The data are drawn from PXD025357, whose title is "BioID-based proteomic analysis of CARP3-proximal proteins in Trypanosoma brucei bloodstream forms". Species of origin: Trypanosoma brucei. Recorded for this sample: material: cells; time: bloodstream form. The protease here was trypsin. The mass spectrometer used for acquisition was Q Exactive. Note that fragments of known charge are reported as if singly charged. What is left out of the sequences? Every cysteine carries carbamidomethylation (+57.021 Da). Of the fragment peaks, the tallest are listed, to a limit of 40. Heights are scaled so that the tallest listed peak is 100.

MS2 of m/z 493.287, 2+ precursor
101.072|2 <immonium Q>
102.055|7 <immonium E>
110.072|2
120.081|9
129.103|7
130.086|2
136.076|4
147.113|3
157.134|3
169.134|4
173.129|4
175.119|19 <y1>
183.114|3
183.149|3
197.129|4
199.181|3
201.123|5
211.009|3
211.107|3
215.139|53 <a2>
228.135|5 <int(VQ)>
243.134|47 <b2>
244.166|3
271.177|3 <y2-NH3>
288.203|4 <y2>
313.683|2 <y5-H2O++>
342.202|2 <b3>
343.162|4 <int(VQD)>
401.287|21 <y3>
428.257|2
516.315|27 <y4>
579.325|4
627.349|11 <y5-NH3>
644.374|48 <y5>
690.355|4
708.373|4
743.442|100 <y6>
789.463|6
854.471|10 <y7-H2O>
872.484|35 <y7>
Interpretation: LEVQDLLR
Reliability: 0.99
Modifications: none | Molecular formula: C43H76N12O14 | Share of listed intensity explained: 83% | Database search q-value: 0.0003 | Protein match: Flagellar attachment zone protein 1 conserved domain-containing protein (TB927.1.4310, Q4GYE7) | Protein positions: 856-863 | Precursor neutral mass: 984.559 Da | Residues the ladder does not order: none